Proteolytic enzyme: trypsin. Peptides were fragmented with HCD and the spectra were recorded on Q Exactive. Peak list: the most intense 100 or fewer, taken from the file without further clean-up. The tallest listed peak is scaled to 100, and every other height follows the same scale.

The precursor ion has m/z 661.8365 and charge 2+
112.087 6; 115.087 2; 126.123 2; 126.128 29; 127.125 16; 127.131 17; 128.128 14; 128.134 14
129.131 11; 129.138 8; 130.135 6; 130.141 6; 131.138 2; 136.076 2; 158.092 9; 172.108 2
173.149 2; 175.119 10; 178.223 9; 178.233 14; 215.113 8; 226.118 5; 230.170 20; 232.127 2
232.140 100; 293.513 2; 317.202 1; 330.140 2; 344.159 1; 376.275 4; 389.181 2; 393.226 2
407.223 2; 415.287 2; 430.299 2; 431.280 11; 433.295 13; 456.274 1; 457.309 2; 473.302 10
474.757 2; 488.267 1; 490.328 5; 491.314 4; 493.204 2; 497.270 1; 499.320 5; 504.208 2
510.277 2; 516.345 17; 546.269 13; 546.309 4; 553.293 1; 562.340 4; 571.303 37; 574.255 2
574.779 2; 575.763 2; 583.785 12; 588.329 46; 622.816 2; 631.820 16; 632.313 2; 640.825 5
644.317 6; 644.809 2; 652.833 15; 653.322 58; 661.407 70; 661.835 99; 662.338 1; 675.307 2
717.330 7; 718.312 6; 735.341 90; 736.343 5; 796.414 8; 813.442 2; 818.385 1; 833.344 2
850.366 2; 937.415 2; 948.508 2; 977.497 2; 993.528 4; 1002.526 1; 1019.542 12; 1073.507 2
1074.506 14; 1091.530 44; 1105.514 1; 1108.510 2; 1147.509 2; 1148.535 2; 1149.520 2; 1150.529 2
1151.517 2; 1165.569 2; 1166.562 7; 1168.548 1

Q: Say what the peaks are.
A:
y2	232.140
precursor^2	661.835
y6	735.341
precursor-17^2	653.322
b3	588.329
b7	1091.530
b3-17	571.303
reporter	126.128
whole tag	230.170
reporter	127.131
reporter	127.125
precursor-18^2	652.833
reporter	128.128
reporter	128.134
b7-17	1074.506
b7^2	546.269
reporter	129.131
b2	473.302
y1	175.119
y1-17	158.092
reporter	129.138
y2-17	215.113
b5-17	796.414
y6-18	717.330
y6-17	718.312
reporter	130.135
reporter	130.141
R-17 immonium	112.087
internal PQ	226.118
y6 13C	736.343
y7	850.366
internal DPQY	504.208
b8^2	574.779
Y immonium	136.076
reporter	126.123
y7-17	833.344
y4-17	493.204
internal PQY	389.181
b5^2	407.223
y3-17	330.140
b5	813.442
reporter	131.138
b2-17	456.274
precursor^2 13C	662.338
b1	317.202

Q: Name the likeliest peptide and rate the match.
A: [+229.1629]-SRDPQYDGR (near certain)

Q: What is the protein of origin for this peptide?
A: Lipolysis-stimulated lipoprotein receptor (Lsr, Q9WU74), residues 523 to 531.